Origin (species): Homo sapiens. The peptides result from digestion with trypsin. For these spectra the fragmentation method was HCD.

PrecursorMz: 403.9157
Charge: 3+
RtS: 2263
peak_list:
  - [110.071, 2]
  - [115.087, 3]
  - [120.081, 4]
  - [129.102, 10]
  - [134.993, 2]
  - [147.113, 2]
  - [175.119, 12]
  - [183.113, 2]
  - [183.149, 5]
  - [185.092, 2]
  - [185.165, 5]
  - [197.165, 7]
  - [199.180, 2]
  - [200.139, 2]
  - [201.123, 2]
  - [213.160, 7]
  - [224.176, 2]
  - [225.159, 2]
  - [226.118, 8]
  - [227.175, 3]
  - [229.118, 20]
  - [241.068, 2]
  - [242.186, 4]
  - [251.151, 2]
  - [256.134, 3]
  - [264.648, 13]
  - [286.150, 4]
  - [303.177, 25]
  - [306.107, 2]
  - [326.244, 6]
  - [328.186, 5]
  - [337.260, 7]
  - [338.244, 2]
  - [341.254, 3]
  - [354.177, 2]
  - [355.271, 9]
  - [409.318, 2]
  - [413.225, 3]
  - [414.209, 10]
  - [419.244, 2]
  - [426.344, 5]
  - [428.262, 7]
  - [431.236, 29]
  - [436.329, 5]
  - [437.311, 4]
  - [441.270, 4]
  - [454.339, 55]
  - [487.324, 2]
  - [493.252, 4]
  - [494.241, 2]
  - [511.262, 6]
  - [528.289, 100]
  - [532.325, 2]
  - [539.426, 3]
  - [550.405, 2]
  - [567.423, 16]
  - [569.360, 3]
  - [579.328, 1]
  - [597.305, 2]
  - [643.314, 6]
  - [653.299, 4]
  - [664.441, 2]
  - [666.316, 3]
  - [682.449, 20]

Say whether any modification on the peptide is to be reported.
No, there is none to report.

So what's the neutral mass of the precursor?
Using (m/z − 1.00728) × 3, the mass is 1208.725 Da.

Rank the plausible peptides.
1) KLLVLDPQQR: 0.99

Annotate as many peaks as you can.
- 175.119: y1
- 185.165: int(LV-CO)
- 199.180: int(LL-CO)
- 201.123: int(LD-CO)
- 213.160: int(LV)
- 224.176: b2-H2O
- 225.159: b2-NH3
- 226.118: int(PQ)
- 227.175: int(LL)
- 229.118: int(LD)
- 242.186: b2
- 256.134: y4-NH3^2
- 264.648: y4^2
- 286.150: y2-NH3
- 303.177: y2
- 326.244: int(LLV)
- 328.186: int(VLD)
- 337.260: b3-H2O
- 338.244: b3-NH3
- 354.177: int(PQQ)
- 355.271: b3
- 413.225: y3-H2O
- 414.209: y3-NH3
- 426.344: a4
- 431.236: y3
- 436.329: b4-H2O
- 437.311: b4-NH3
- 441.270: int(LVLD)
- 454.339: b4
- 511.262: y4-NH3
- 528.289: y4
- 539.426: a5
- 567.423: b5
- 643.314: y5
- 664.441: b6-H2O
- 682.449: b6

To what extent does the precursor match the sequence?
The m/z should be 403.9153 in theory, so the error is +1.0 ppm.